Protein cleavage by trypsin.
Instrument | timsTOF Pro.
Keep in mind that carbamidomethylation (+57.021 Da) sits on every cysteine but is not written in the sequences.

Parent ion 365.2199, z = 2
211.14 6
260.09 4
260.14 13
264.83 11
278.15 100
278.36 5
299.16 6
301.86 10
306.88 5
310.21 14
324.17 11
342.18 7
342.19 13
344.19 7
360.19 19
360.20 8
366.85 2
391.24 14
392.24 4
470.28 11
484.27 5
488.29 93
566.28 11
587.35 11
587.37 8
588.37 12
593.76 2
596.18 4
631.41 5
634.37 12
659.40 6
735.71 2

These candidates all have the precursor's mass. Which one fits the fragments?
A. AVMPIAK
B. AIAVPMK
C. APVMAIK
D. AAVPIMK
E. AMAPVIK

The answer is D.

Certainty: very high, 98%
Explained peaks: y2+ (278.15), y3+ (391.24), y4+ (488.29), y5+ (587.35), y2-H2O+ (260.14), y4-H2O+ (470.28), int. PI (211.14), int. VPI (310.21)